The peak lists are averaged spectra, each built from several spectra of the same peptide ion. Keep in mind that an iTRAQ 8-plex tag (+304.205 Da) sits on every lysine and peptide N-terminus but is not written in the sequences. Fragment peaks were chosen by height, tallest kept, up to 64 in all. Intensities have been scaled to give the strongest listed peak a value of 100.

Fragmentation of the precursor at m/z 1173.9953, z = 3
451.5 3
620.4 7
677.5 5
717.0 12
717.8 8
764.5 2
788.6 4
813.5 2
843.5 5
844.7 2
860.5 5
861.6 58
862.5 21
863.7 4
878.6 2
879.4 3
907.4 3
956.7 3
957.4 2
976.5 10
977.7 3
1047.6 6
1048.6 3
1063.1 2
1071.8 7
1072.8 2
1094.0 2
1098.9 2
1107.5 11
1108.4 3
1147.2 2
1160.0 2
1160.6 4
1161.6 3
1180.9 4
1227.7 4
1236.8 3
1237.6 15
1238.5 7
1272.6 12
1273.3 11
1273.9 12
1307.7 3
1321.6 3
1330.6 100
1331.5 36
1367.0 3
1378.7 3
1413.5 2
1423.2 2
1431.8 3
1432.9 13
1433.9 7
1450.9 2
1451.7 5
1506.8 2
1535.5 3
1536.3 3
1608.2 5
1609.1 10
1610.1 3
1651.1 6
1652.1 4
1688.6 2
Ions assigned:
451.5	y1
677.5	y3
764.5	y4
861.6	y5
976.5	y6
1047.6	y7
1160.6	y8
1307.7	y9
1367.0	y20^2
1450.9	y22^2
620.4	b3
788.6	b5
1432.9	b8
717.0	b8^2
878.6	b11^2
956.7	b13^2
1071.8	b15^2
1107.5	b16^2
1180.9	b17^2
1237.6	b18^2
1272.6	b19^2
1330.6	b20^2
1535.5	b24^2
843.5	y5-H2O
844.7	y5-H2O+i
862.5	y5+i
977.7	y6+i
1048.6	y7+i
1161.6	y8+i
1433.9	b8+i
Shortlist:
* SVEPAPKDPILGVTEAFLADPSPEK	very high
Modifications: only the fixed ones
Theoretical neutral mass: 3518.9640 Da
Cleavages seen: 14 of 24

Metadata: Origin (species): Arabidopsis thaliana. Ions fragmented via CID. Fragments were measured at unit resolution, so match them within 0.5 m/z.